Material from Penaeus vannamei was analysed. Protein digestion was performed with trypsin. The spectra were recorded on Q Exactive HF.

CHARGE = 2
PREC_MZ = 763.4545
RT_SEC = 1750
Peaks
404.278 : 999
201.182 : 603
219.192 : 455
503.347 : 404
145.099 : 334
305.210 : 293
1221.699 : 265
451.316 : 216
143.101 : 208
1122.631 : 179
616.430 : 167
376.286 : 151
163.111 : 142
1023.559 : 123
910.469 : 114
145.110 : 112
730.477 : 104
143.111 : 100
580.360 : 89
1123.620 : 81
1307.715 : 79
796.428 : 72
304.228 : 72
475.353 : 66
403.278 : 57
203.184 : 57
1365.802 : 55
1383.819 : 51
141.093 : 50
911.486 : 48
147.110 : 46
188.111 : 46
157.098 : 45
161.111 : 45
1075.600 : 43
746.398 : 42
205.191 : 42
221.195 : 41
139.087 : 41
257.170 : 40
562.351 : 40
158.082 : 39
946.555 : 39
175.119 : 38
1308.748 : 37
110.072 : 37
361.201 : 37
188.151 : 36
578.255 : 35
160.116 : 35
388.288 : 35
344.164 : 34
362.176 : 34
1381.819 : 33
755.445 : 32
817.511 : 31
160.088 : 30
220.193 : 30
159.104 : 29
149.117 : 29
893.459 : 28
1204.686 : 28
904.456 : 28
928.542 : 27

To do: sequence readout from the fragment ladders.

Precursor m/z 763.4545, charge 2+, neutral mass 1524.894 Da.

y series, C-terminal end first, starting from the mass of water plus a proton (19.018):
y1 451.316: +432.298 = K(+304.21)
y2 580.360: +129.044 = E
y4 796.428: +216.068 = possibly D + T, or E + S (order not shown)
y5 910.469: +114.041 = N
y6 1023.559: +113.090 = L/I
y7 1122.631: +99.072 = V
From the final y ion to the whole peptide (MH+): 403.27 = V with the terminal +304.21

Beginning at a proton (1.007), read the b ions from the N-terminus:
b1 404.278: +403.271 = V with the terminal +304.21
b2 503.347: +99.069 = V
b3 616.430: +113.083 = L/I
b4 730.477: +114.047 = N
b5 817.511: +87.034 = S
b6 946.555: +129.044 = E
b7 1075.600: +129.045 = E
From the end of the b ladder to the whole peptide (MH+, less water): 432.29 = K(+304.21)

So the match is [iTRAQ8plex]-VVLNSEEK[iTRAQ8plex], and its mass works out to 1524.897 Da. The steps do not tell L from I, so the letters chosen there are not shown by the ladders.

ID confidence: 0.99
Fragment ions:
ion	m/z
whole tag	305.210
a1	376.286
b1	404.278
y1	451.316
a2	475.353
b2	503.347
y2-H2O	562.351
y2	580.360
b3	616.430
b4	730.477
y4	796.428
b5	817.511
y5-NH3	893.459
y5	910.469
b6-H2O	928.542
b6	946.555
y6	1023.559
b7	1075.600
y7	1122.631